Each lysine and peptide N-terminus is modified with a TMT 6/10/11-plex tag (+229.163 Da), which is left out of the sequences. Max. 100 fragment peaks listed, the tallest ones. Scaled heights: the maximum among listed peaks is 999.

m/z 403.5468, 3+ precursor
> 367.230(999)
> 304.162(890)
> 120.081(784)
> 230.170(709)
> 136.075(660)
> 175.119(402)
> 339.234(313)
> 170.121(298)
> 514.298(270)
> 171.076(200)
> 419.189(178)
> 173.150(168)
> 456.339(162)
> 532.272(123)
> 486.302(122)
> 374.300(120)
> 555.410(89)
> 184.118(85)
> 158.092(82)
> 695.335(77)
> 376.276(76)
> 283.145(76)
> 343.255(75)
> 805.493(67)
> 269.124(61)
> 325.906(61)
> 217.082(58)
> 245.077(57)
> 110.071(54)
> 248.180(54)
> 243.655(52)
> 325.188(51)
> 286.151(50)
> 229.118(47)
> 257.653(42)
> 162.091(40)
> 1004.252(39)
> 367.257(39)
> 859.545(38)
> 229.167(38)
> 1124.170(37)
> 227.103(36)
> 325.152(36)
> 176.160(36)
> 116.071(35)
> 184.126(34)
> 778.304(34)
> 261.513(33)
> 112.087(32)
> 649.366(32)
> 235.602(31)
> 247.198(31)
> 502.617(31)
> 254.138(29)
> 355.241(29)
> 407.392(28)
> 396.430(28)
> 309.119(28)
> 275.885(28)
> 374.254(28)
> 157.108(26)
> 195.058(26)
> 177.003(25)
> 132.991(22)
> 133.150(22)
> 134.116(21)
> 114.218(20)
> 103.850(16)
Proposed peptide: HFYLDER
Posterior probability: 99%
Modifications: only the fixed ones
Molecular formula: C53[13C]4H82N13[15N]O15
Calculated monoisotopic mass: 1207.6189 Da
Precursor mass error: -0.2 ppm
Explained intensity: 71%
Cleavages seen: 6 of 6
Protein: Deoxynucleotidyltransferase terminal interacting protein 2 (DNTTIP2, A0A8C0RHW4)
Location: 545-551
Organism: Canis lupus
Precursor neutral mass: 1207.619 Da
Fragment assignments: 110.071 = imm(H); 112.087 = imm(R-NH3); 120.081 = imm(F); 136.075 = imm(Y); 157.108 = y1-H2O+; 158.092 = y1-NH3+; 175.119 = y1+; 184.118 = b1++; 217.082 = int DE-CO; 229.118 = int LD; 230.170 = cleaved tag; 245.077 = int DE; 257.653 = b2++; 286.151 = y2-H2O+; 304.162 = y2+; 339.234 = a1+; 367.230 = b1+; 419.189 = y3+; 486.302 = a2+; 514.298 = b2+; 532.272 = y4+; 649.366 = a3+; 695.335 = y5+

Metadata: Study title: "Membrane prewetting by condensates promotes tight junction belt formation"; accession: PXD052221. Organism: Canis lupus familiaris. Sample details: strain: MDCK-II. Digestion: trypsin. Tandem mass spectra were obtained on Orbitrap Fusion Lumos.